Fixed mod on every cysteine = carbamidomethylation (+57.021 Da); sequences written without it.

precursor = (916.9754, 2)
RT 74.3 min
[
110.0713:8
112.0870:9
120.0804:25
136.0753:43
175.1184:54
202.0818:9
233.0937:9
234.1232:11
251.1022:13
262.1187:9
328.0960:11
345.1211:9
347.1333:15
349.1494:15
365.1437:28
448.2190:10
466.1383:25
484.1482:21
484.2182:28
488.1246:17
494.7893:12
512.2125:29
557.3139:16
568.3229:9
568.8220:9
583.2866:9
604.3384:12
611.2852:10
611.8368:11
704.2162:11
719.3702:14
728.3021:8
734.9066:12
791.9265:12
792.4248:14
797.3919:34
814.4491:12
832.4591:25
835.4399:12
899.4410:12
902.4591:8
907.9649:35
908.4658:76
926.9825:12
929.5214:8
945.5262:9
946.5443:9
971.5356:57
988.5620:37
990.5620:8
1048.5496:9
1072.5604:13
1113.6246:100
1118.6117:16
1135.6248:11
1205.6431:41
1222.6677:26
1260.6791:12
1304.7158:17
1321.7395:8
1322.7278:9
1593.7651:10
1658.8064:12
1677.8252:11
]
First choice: YSNFVSFPLYLNGRR [0.99]
Modified residues: none
Elemental formula: C86H125N23O22
Calculated monoisotopic mass: 1831.9370 Da
Mass error: -0.4 ppm
Share of listed intensity explained: 62%
Backbone bonds with an ion: 8 of 14
From protein: Heat shock protein 75 kDa, mitochondrial (TRAP1, Q12931)
Residues: 277-291
Species: Homo sapiens
What each peak is: y1 +R (175.1184), y8 (988.5620), y8 2+ (494.7893), y9 +F (1135.6248), y9 2+ (568.3229), y10 +S (1222.6677), y10 2+ (611.8368), y11 +V (1321.7395), y12 2+ +F (734.9066), y13 2+ +N (791.9265), y14 2+ +S (835.4399), b2 +YS (251.1022), b3 +N (365.1437), b4 +F (512.2125), b5 +V (611.2852), b14 (1658.8064), y8-NH3 (971.5356), y9-NH3 (1118.6117), y10-NH3 (1205.6431), y11-NH3 (1304.7158), b2-H2O (233.0937), b3-H2O (347.1333), a4 (484.2182), a5 (583.2866), prec-H2O 2+ (907.9649), prec-NH3 2+ (908.4658), int. SN (202.0818), int. NF-CO (234.1232), int. NF (262.1187), int. SNF (349.1494), int. SNFV (448.2190), Imm-R-NH3 (112.0870), Imm-F (120.0804), Imm-Y (136.0753), y9 2+ isotope (568.8220), y13 2+ isotope (792.4248)

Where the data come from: The sample comes from Homo sapiens. Protease used: trypsin. The fragments were produced by HCD.